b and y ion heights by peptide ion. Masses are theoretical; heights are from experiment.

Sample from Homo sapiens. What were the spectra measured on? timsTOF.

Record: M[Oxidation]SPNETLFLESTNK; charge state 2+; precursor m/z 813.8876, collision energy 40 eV
446.17	42	b4
449.24	87	y4
578.28	46	y5
676.26	65	b6
691.36	100	y6
789.34	46	b7
838.43	33	y7
1052.56	47	y9
1392.70	10	y12

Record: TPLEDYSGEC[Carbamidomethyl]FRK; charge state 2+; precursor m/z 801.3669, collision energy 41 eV
441.23	77	b4
450.28	100	y3
556.26	96	b5
610.31	67	y4
739.36	51	y5
796.38	59	y6
863.38	60	b8
883.41	73	y7
1046.47	40	y8
1161.50	78	y9
1290.54	46	y10
1403.63	38	y11

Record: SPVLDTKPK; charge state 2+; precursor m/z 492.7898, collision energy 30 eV
244.17	48	y2
284.16	31	b3
372.26	38	y3
397.24	22	b4
473.31	30	y4
512.27	31	b5
588.34	65	y5
613.32	35	b6
701.42	100	y6
800.49	58	y7
897.54	17	y8

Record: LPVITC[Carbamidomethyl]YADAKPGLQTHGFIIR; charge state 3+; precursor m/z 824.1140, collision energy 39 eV
211.14	32	b2
310.21	92	b3
423.30	5	b4
524.34	14	b5
548.36	45	y4
605.38	40	y5
619.85	86	y11 2+
683.90	36	y12 2+
684.37	19	b6
719.42	41	y13 2+
742.44	10	y6
776.93	71	y14 2+
812.45	42	y15 2+
843.48	21	y7
847.44	43	b7
893.98	36	y16 2+
971.54	5	y8
974.00	30	y17 2+
1024.52	100	y18 2+
1033.50	28	b9
1081.06	41	y19 2+
1084.63	30	y9
1130.60	32	y20 2+
1141.65	13	y10
1179.13	57	y21 2+
1238.70	68	y11

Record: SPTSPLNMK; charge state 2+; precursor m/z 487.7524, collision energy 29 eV
185.09	100	b2
392.20	28	y3
505.28	33	y4
602.33	48	y5
689.37	51	y6
697.35	27	b7
790.41	45	y7

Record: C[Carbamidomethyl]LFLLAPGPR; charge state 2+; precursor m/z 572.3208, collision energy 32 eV
272.17	84	y2
274.12	55	b2
421.19	49	b3
426.25	43	y4
497.28	38	y5
534.27	28	b4
610.37	69	y6
718.40	79	b6
723.45	63	y7
870.52	100	y8

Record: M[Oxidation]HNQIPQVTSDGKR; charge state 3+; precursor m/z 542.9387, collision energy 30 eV
332.17	25	y6 2+
360.24	63	y3
475.26	8	y4
494.26	26	y9 2+
527.20	100	b4
550.81	35	y10 2+
562.29	21	y5
640.29	38	b5
663.34	30	y6
762.41	36	y7
865.40	23	b7
987.52	20	y9

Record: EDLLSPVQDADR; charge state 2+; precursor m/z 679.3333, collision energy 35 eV
245.08	35	b2
358.16	79	b3
361.18	57	y3
471.24	35	b4
476.21	33	y4
558.28	69	b5
604.27	72	y5
703.34	29	y6
800.39	100	y7
887.42	92	y8
1000.51	26	y9

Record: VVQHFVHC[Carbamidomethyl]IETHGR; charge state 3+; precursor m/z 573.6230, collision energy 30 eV
424.23	42	b7 2+
470.25	43	y4
504.25	27	b8 2+
505.24	100	y8 2+
599.29	35	y5
611.33	56	b5
625.31	47	b10 2+
628.30	37	y10 2+
696.83	47	y11 2+
710.40	13	b6
712.37	29	y6
760.86	57	y12 2+
810.40	33	y13 2+
847.46	27	b7
872.40	30	y7
1009.46	6	y8

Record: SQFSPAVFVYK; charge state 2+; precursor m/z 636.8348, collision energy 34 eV
363.17	100	b3
409.24	51	y3
450.20	45	b4
547.25	47	b5
556.31	66	y4
655.38	50	y5
726.42	15	y6
823.47	83	y7
864.43	15	b8
910.50	27	y8
963.49	68	b9
1057.57	56	y9
1126.56	31	b10